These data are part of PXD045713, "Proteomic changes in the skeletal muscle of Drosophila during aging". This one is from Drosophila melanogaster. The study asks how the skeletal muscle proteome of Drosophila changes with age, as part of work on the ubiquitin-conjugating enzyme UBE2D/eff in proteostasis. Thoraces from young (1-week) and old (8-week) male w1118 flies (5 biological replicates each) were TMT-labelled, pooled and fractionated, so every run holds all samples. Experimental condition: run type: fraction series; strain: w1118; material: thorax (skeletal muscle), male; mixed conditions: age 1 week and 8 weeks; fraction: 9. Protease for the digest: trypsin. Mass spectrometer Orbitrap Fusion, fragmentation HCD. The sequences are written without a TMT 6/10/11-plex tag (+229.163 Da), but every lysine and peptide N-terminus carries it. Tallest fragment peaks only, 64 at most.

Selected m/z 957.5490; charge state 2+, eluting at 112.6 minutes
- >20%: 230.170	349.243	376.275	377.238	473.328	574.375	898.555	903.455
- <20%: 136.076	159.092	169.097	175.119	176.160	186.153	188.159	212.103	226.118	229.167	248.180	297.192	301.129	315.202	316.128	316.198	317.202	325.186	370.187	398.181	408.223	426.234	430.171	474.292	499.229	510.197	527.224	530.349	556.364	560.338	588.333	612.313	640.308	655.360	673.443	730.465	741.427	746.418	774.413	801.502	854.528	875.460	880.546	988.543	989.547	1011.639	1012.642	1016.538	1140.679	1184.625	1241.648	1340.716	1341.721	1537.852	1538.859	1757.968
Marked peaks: 376.275 = y1 | 473.328 = y2 | 574.375 = y3 | 673.443 = y4 | 730.465 = y5 | 801.502 = y6 | 898.555 = y7 | 1011.639 = y8 | 1140.679 = y9 | 1537.852 = y12 | 377.238 = b1 | 474.292 = b2 | 588.333 = b3 | 774.413 = b4 | 903.455 = b5 | 1016.538 = b6 | 1184.625 = b8 | 1241.648 = b9 | 1340.716 = b10 | 556.364 = y3-H2O | 880.546 = y7-H2O | 349.243 = a1 | 560.338 = a3 | 746.418 = a4 | 875.460 = a5 | 988.543 = a6 | 169.097 = PA internal | 212.103 = PN internal | 226.118 = PAG internal | 301.129 = NW internal | 316.128 = WE internal | 325.186 = PAGV internal | 398.181 = PNW internal | 426.234 = PAGVT internal | 430.171 = NWE internal | 527.224 = PNWE internal | 640.308 = PNWEL internal | 159.092 = immonium W | 230.170 = cleaved tag | 989.547 = a6 M+1 | 1012.642 = y8 M+1 | 1341.721 = b10 M+1 | 1538.859 = y12 M+1
Interpretation: FPNWELPAGVTPK
Posterior probability: 0.99
Molecular formula: C86[13C]8H142N18[15N]2O22
Error: +0.9 ppm
Share of listed intensity explained: 90%
Cleavages seen: 12 of 12
Residues whose order the peaks leave open: none